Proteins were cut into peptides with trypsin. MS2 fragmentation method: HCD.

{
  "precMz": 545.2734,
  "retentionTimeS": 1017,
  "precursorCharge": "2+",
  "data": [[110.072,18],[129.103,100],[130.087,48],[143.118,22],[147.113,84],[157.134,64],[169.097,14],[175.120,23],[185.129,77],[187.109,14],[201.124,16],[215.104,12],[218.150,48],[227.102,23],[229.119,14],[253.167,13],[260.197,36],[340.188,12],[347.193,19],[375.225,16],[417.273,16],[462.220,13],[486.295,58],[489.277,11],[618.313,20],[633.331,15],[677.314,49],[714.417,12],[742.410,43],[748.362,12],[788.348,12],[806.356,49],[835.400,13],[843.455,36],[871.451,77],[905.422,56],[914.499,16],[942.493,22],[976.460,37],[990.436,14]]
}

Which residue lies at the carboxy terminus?
K, that is, lysine.

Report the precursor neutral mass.
1088.532 Da; that is (m/z − 1.00728) times 2.

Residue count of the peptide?
Residues: 10.

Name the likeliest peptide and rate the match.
{"IAVESQDAEK": "98%"}

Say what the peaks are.
129.10 → y1-H2O
147.11 → y1
185.13 → b2
157.13 → a2
905.42 → y8
806.36 → y7
677.31 → y6
130.09 → y1-NH3
976.46 → y9
347.19 → y3
201.12 → internal VE-CO
229.12 → internal VE
462.22 → y4
788.35 → y7-H2O

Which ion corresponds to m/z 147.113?
You are looking at y1 at m/z 147.113, which corresponds to the last residue (K), charge 1+.

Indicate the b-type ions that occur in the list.
b2.